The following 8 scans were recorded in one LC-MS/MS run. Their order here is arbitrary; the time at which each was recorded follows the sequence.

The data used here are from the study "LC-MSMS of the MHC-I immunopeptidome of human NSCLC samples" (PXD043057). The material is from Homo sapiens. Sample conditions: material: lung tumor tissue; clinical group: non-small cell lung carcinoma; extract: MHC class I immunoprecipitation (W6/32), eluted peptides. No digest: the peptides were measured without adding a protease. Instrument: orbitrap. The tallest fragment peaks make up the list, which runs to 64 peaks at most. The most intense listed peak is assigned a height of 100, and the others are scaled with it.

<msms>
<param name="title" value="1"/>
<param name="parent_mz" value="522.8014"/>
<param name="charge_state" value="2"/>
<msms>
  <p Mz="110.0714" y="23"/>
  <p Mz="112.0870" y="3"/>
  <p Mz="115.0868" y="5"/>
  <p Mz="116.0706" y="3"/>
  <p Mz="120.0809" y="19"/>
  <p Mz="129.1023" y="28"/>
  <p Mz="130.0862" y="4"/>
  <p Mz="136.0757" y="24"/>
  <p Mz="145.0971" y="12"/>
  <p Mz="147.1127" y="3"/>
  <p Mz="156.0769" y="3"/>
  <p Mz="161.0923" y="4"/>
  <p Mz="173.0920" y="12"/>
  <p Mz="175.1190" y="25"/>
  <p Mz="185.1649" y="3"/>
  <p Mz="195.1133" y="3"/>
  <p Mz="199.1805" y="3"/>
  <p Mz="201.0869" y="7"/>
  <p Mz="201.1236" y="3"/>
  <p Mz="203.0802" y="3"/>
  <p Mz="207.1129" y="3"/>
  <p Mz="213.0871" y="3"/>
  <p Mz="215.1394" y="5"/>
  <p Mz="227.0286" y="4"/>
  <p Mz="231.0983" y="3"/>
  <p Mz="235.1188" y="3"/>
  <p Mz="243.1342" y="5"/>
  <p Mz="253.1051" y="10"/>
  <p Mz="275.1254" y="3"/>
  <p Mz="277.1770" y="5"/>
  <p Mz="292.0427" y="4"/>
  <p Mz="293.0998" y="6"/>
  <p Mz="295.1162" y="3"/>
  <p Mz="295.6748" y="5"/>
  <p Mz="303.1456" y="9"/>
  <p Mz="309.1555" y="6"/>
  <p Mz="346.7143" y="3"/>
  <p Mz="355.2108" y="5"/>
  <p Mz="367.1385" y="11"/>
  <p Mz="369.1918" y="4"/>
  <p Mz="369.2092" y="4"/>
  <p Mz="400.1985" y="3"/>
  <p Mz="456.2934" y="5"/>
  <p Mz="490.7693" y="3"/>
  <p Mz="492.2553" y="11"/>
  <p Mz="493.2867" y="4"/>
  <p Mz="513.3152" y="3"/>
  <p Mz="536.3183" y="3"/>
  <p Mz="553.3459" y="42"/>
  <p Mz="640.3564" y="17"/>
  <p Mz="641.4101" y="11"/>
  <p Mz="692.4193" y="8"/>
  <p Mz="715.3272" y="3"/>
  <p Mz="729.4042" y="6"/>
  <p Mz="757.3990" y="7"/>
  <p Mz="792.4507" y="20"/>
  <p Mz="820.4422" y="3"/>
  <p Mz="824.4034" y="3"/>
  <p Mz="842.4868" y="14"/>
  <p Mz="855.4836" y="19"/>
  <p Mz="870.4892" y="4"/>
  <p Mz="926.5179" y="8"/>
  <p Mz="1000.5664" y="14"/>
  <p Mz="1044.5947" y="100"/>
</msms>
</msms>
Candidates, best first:
* TAYRPPALR (prob. 99%)
Fragment annotation: 112.0870 R-NH3 immonium | 136.0757 Y immonium | 145.0971 a2 | 173.0920 b2 | 175.1190 y1 | 277.1770 y5++ | 346.7143 y6-NH3++ | 456.2934 y4 | 492.2553 b4 | 536.3183 y5-NH3 | 553.3459 y5 | 692.4193 y6-NH3 | 729.4042 a7 | 757.3990 b7 | 842.4868 a8 | 855.4836 y7-NH3 | 870.4892 b8 | 926.5179 y8-NH3 | 1044.5947 p
Eluted at 30.3 min

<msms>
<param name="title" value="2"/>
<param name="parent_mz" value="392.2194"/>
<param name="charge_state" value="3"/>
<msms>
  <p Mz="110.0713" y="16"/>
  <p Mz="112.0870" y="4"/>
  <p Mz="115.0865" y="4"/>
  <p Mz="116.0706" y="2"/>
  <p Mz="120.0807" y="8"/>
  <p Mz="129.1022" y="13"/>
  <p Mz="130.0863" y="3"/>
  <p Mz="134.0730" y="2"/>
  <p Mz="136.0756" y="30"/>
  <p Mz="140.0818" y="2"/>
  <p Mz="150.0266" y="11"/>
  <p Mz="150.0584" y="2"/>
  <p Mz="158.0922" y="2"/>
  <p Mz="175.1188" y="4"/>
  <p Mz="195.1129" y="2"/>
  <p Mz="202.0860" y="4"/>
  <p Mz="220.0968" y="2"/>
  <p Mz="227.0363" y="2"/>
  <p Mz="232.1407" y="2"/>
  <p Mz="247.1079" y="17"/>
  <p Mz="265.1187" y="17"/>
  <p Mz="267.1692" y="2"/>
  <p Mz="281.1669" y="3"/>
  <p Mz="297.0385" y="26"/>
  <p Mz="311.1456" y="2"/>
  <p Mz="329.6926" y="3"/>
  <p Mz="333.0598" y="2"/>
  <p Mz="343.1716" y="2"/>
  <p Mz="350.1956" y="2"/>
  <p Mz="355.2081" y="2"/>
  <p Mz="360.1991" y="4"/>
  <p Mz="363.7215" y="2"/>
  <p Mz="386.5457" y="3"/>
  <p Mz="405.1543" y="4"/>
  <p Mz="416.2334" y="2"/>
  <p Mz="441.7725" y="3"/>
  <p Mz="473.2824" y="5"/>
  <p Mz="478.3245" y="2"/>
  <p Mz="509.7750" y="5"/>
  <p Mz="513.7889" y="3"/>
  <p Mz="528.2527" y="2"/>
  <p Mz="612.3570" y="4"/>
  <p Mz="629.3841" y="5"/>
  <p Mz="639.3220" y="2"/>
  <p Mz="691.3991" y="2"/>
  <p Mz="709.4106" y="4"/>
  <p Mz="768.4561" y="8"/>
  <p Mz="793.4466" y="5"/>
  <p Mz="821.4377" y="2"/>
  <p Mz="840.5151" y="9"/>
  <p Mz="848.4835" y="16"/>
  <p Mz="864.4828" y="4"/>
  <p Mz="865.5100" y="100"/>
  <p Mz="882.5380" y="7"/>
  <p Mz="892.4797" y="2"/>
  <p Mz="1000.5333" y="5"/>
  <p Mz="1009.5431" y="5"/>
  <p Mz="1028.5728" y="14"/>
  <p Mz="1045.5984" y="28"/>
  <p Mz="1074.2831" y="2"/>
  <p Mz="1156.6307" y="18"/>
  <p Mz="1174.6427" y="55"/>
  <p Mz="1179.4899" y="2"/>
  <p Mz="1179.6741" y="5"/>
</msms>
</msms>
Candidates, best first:
* EYPRRIQGR (prob. 99%)
Fragment annotation: 112.0870 R-NH3 immonium | 136.0756 Y immonium | 158.0922 y1-NH3 | 175.1188 y1 | 232.1407 y2 | 265.1187 a2 | 343.1716 y3-NH3 | 360.1991 y3 | 386.5457 p-NH3+++ | 441.7725 y7++ | 473.2824 y4 | 528.2527 b4-H2O | 612.3570 y5-NH3 | 629.3841 y5 | 768.4561 y6-NH3 | 865.5100 y7-NH3 | 882.5380 y7 | 1000.5333 b8 | 1028.5728 y8-NH3 | 1045.5984 y8 | 1174.6427 p
Eluted at 15.5 min

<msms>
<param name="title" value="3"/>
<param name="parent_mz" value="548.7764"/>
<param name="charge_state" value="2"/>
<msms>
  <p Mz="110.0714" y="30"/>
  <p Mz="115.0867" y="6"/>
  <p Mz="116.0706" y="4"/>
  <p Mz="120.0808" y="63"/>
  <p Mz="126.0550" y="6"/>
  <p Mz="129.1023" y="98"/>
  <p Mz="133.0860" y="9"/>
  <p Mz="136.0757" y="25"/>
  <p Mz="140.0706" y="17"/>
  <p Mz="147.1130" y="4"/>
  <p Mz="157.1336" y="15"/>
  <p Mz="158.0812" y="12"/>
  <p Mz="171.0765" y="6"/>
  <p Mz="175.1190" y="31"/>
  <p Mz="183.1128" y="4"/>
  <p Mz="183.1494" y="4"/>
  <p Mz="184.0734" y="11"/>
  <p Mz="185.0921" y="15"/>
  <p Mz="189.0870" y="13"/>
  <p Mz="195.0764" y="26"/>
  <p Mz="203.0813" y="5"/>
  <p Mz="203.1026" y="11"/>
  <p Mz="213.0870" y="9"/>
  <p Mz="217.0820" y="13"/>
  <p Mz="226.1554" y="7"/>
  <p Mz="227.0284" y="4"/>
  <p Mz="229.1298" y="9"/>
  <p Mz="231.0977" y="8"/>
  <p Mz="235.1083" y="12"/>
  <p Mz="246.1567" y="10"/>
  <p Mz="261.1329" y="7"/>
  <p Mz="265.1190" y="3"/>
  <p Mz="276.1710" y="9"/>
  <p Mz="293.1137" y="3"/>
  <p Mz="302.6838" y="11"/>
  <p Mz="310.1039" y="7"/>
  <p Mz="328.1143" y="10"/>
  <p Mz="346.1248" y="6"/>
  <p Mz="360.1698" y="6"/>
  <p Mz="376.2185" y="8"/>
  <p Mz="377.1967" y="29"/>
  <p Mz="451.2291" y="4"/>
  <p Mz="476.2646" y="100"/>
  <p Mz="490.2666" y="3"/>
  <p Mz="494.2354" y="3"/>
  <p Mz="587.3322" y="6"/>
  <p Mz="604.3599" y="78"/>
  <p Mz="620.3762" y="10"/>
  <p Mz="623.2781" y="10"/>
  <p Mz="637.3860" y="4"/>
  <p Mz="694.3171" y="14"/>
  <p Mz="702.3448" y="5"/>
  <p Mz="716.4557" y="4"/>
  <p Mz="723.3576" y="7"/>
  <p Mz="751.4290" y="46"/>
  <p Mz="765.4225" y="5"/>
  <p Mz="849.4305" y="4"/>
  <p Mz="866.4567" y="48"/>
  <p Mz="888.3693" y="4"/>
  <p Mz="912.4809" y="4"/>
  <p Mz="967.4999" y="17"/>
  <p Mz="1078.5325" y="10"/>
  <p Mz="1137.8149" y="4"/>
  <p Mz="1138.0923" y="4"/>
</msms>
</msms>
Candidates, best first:
* ETDFKVMAR (prob. 99%)
Fragment annotation: 120.0808 F immonium | 175.1190 y1 | 189.0870 internal TD-CO | 203.1026 a2 | 213.0870 b2-H2O | 217.0820 internal TD | 229.1298 y2-NH3 | 231.0977 b2 | 246.1567 y2 | 276.1710 internal FK | 302.6838 y5++ | 328.1143 b3-H2O | 346.1248 b3 | 360.1698 y3-NH3 | 376.2185 y6++ | 377.1967 y3 | 476.2646 y4 | 490.2666 internal DFKV | 587.3322 y5-NH3 | 604.3599 y5 | 702.3448 b6-H2O | 751.4290 y6 | 849.4305 y7-NH3 | 866.4567 y7 | 967.4999 y8
Eluted at 33.3 min

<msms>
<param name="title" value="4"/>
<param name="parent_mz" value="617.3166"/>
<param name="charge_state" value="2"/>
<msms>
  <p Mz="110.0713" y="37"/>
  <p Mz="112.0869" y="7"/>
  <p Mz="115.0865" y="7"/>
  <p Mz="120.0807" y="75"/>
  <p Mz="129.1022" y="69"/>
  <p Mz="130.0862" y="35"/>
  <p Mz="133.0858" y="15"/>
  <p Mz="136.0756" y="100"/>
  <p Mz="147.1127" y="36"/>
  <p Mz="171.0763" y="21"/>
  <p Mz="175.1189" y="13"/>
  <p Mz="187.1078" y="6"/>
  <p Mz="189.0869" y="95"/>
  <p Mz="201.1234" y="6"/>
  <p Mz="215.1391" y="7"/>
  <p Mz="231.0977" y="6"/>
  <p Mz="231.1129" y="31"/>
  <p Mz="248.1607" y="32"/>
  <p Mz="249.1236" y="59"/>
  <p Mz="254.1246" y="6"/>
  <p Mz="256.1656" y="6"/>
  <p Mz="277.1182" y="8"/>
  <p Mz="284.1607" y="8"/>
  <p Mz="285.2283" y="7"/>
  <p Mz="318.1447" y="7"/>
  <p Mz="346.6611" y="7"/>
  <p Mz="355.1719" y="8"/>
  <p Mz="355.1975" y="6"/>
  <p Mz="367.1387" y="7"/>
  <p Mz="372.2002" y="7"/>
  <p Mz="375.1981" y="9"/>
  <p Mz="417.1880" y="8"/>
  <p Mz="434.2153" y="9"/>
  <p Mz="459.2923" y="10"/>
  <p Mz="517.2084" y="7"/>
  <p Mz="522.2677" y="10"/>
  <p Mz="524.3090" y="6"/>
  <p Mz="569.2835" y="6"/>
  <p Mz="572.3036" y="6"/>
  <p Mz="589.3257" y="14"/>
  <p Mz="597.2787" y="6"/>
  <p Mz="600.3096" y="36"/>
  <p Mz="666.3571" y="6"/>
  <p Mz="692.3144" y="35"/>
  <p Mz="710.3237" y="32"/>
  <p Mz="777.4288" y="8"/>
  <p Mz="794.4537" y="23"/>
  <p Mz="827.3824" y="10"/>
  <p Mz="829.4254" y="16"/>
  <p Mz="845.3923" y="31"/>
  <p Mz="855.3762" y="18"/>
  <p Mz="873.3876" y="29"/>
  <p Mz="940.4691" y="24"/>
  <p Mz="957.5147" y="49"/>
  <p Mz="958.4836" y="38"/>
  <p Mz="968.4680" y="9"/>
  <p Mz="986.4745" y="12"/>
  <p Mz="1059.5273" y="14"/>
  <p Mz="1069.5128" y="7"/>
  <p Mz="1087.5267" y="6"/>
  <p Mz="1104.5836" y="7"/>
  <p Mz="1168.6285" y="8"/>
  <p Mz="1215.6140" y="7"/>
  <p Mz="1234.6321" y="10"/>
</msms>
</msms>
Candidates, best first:
* EFYNRYITK (prob. 99%)
Fragment annotation: 112.0869 R-NH3 immonium | 120.0807 F immonium | 129.1022 y1-H2O | 130.0862 y1-NH3 | 136.0756 Y immonium | 147.1127 y1 | 215.1391 internal IT | 248.1607 y2 | 249.1236 a2 | 277.1182 b2 | 346.6611 b5-H2O++ | 434.2153 internal YNR | 524.3090 y4 | 597.2787 internal YNRY | 692.3144 b5-H2O | 710.3237 b5 | 777.4288 y6-NH3 | 794.4537 y6 | 845.3923 a6 | 855.3762 b6-H2O | 873.3876 b6 | 957.5147 y7 | 958.4836 a7 | 968.4680 b7-H2O | 986.4745 b7 | 1059.5273 a8 | 1069.5128 b8-H2O | 1087.5267 b8 | 1104.5836 y8
Eluted at 38.8 min

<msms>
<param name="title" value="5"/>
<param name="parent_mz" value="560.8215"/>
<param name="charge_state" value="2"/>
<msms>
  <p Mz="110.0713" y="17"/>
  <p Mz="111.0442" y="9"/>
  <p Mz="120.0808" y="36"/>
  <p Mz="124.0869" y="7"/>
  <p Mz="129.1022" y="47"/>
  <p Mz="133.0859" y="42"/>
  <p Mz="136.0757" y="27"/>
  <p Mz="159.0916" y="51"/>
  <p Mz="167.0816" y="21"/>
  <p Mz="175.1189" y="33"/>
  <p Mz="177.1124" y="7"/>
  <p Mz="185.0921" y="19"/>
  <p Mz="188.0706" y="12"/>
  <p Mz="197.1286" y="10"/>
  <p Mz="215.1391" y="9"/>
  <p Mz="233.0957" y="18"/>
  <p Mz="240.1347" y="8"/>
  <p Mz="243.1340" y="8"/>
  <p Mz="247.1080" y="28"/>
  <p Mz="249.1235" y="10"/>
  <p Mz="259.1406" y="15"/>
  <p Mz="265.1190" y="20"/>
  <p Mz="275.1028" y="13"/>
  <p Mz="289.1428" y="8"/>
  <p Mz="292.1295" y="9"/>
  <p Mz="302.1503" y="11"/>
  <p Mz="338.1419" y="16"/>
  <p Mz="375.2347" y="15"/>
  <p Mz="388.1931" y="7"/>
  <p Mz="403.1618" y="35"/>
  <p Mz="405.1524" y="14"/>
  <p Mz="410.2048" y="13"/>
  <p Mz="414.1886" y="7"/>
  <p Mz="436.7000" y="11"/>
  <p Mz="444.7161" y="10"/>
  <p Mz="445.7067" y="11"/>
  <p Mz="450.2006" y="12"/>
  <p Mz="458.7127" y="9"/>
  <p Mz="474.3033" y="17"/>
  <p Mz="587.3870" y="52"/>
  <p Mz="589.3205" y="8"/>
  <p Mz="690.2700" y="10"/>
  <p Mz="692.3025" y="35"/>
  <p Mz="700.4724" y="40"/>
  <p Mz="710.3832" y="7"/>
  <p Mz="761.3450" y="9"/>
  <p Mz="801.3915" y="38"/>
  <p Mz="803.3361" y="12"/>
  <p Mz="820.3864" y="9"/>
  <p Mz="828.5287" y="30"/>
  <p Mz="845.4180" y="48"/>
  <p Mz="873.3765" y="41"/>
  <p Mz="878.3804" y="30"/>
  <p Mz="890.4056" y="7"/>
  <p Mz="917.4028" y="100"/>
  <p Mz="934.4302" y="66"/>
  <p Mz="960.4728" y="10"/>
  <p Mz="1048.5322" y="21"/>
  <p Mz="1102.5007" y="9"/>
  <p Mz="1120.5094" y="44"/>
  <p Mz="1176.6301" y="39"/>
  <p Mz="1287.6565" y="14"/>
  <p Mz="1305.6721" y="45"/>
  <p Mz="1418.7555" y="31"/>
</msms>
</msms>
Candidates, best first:
* EYQILVVTR (prob. 99%)
Fragment annotation: 136.0757 Y immonium | 175.1189 y1 | 259.1406 y2-NH3 | 265.1190 a2 | 275.1028 b2-H2O | 375.2347 y3 | 403.1618 b3-H2O | 474.3033 y4 | 587.3870 y5 | 700.4724 y6 | 828.5287 y7
Eluted at 52.5 min

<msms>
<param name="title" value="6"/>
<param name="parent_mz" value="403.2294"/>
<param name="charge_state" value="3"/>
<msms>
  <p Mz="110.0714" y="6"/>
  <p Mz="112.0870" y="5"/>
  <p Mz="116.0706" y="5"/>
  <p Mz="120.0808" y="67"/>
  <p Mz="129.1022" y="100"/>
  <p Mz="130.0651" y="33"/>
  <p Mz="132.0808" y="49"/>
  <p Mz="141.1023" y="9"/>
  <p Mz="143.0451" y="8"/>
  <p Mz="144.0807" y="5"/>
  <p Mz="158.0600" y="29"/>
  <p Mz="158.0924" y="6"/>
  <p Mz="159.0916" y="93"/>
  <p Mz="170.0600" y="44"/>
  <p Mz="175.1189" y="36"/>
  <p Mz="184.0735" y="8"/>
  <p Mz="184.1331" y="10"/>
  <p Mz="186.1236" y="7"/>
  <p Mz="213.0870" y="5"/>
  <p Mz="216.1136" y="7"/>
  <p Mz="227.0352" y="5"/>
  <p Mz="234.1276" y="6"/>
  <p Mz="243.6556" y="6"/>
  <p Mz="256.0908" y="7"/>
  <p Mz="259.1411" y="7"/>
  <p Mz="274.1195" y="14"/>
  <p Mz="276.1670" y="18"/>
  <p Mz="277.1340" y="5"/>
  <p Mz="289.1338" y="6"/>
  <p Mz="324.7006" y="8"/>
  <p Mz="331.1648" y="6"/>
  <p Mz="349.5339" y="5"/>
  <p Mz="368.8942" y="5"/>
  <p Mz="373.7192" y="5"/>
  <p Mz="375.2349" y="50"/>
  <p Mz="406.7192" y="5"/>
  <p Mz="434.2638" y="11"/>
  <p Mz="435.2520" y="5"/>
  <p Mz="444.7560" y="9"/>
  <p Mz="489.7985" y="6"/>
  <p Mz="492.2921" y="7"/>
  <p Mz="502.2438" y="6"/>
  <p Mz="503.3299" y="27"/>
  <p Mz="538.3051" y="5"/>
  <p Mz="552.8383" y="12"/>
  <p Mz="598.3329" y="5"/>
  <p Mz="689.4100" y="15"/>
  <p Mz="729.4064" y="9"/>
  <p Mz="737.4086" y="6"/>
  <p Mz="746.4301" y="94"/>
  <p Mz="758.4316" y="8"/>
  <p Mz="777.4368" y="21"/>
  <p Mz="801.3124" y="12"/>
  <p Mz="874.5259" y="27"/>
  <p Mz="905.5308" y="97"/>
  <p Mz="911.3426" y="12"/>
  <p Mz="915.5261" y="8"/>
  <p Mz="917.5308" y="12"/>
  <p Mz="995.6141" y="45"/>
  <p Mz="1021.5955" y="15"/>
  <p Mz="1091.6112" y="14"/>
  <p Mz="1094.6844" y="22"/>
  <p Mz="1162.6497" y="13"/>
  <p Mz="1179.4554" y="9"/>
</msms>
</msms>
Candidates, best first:
* WFKGWKVTR (prob. 99%)
Fragment annotation: 112.0870 R-NH3 immonium | 120.0808 F immonium | 158.0924 y1-NH3 | 159.0916 W immonium | 175.1189 y1 | 243.6556 y4-NH3++ | 259.1411 y2-NH3 | 276.1670 y2 | 373.7192 y6++ | 375.2349 y3 | 502.2438 b4-NH3 | 503.3299 y4 | 689.4100 y5 | 729.4064 y6-NH3 | 746.4301 y6 | 874.5259 y7 | 1021.5955 y8
Eluted at 47.7 min

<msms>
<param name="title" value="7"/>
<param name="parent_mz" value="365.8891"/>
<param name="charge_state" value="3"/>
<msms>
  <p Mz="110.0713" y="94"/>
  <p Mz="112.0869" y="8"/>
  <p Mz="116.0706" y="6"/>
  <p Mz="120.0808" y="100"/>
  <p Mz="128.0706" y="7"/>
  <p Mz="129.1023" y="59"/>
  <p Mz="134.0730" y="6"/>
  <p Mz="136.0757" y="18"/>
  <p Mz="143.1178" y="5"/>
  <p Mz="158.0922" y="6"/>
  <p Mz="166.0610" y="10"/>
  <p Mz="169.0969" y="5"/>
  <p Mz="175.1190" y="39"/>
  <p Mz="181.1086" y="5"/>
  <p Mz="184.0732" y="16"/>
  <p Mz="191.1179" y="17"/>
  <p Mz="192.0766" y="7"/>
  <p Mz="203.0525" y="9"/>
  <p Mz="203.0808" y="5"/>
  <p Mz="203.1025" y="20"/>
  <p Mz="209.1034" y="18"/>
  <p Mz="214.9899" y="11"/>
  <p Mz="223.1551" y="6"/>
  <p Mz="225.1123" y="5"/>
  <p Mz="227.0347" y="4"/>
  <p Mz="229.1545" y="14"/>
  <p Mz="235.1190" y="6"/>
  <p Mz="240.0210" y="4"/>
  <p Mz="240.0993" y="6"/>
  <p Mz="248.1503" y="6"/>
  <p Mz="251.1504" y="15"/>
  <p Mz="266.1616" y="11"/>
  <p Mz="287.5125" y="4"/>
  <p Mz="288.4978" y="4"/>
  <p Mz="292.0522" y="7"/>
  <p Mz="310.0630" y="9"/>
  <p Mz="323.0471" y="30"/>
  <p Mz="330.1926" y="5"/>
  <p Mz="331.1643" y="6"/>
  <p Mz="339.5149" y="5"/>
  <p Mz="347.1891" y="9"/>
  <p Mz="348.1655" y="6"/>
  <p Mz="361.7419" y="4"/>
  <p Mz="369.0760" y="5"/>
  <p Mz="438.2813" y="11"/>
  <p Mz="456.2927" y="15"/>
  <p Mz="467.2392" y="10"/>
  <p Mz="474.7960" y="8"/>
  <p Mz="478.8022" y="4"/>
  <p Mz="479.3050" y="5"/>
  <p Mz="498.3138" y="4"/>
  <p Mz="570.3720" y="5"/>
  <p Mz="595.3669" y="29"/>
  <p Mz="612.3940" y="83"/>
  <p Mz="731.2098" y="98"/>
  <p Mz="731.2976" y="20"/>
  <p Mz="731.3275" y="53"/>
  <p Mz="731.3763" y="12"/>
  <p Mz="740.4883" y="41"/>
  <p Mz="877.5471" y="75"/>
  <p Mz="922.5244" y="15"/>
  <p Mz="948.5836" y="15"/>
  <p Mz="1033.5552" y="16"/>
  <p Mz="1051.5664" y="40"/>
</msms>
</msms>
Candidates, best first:
* FAHKPAIRR (prob. 99%)
Fragment annotation: 110.0713 H immonium | 112.0869 R-NH3 immonium | 120.0808 F immonium | 158.0922 y1-NH3 | 169.0969 internal PA | 175.1190 y1 | 181.1086 internal AH-CO | 191.1179 a2 | 209.1034 internal AH | 266.1616 internal HK | 438.2813 internal PAIR | 467.2392 b4-NH3 | 474.7960 y8++ | 498.3138 y4-NH3 | 595.3669 y5-NH3 | 612.3940 y5 | 740.4883 y6 | 877.5471 y7 | 948.5836 y8
Eluted at 14.5 min

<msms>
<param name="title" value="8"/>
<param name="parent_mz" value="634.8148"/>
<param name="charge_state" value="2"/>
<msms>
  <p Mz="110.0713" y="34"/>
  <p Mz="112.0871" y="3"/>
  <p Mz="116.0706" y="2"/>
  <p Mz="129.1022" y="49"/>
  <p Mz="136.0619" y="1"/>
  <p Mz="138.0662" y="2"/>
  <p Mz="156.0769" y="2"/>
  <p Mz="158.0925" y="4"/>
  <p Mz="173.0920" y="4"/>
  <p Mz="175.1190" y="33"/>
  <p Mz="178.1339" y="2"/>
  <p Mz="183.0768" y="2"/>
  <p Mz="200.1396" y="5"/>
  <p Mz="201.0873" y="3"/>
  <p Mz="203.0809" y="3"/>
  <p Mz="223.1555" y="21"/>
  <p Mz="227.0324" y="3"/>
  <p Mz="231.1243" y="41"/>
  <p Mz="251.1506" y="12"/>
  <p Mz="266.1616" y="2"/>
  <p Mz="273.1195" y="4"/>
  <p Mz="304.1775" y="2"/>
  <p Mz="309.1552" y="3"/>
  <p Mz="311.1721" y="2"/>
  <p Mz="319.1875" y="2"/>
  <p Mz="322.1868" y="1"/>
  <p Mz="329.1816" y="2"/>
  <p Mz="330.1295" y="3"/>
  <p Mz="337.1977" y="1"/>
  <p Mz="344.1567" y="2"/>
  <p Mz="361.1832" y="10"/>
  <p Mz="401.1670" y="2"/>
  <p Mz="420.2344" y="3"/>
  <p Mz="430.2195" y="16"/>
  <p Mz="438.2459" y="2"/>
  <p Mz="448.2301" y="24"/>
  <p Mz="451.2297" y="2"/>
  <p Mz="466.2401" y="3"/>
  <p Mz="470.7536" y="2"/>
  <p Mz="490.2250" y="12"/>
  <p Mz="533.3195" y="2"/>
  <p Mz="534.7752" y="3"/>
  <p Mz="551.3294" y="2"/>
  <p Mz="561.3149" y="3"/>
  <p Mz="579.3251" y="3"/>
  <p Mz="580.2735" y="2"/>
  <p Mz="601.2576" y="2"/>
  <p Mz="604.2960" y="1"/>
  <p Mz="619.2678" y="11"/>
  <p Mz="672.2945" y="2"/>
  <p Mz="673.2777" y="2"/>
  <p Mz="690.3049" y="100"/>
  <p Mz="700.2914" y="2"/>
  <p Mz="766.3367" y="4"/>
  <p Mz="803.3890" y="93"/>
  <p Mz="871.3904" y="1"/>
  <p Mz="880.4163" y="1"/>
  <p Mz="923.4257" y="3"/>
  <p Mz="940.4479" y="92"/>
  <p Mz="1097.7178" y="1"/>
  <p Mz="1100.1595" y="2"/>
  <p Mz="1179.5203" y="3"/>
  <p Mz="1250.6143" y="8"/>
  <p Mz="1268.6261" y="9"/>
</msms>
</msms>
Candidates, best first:
* EAKHIAEEADR (prob. 99%)
Fragment annotation: 110.0713 H immonium | 112.0871 R-NH3 immonium | 158.0925 y1-NH3 | 173.0920 a2 | 175.1190 y1 | 183.0768 b2-H2O | 200.1396 internal AK | 201.0873 b2 | 223.1555 internal HI-CO | 251.1506 internal HI | 266.1616 internal KH | 273.1195 y2-NH3 | 311.1721 b3-H2O | 322.1868 internal HIA | 329.1816 b3 | 330.1295 internal AEE | 337.1977 internal AKH | 344.1567 y3-NH3 | 361.1832 y3 | 401.1670 internal AEEA | 438.2459 a4 | 448.2301 b4-H2O | 451.2297 internal HIAE | 466.2401 b4 | 490.2250 y4 | 534.7752 y9++ | 551.3294 a5 | 561.3149 b5-H2O | 579.3251 b5 | 601.2576 y5-H2O | 619.2678 y5 | 672.2945 y6-H2O | 673.2777 y6-NH3 | 690.3049 y6 | 803.3890 y7 | 923.4257 y8-NH3 | 940.4479 y8 | 1268.6261 p
Eluted at 13.2 min